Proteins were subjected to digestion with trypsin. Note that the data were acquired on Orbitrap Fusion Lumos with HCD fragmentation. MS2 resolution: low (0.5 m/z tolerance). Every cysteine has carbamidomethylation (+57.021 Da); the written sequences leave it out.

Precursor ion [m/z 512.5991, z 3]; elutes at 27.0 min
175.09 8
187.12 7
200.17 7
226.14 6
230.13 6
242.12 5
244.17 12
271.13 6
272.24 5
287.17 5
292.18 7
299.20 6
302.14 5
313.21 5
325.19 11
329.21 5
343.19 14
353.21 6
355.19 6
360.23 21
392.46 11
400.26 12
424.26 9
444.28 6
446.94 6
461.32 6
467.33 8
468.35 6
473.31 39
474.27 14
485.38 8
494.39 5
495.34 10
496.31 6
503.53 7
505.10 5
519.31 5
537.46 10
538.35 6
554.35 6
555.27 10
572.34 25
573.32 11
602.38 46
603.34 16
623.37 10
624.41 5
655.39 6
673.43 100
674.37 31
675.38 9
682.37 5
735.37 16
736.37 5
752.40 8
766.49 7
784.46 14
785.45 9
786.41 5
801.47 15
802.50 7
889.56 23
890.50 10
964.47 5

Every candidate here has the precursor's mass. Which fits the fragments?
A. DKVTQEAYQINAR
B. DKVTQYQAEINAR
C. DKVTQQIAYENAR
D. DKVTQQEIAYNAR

Option B. Tally of matched b and y ions: 9 for A, 14 for B, 7 for C and 7 for D.

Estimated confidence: very strong
Peaks accounted for: y6 (673.43) | y5 (602.38) | y4 (473.31) | y6 M+1 (674.37) | b5 (572.34) | y3 (360.23) | b6 (735.37) | y5 M+1 (603.34) | y7 (801.47) | b3 (343.19) | y4 M+1 (474.27) | y7-17 (784.46) | b2 (244.17) | b3-18 (325.19) | b5 M+1 (573.32) | y7-18^2 (392.46) | b5-17 (555.27) | y7-17 M+1 (785.45) | y1 (175.09) | y7 M+1 (802.50) | y6-18 (655.39) | b4 (444.28) | b5-18 (554.35) | b2-18 (226.14) | b6 M+1 (736.37) | y8 (964.47)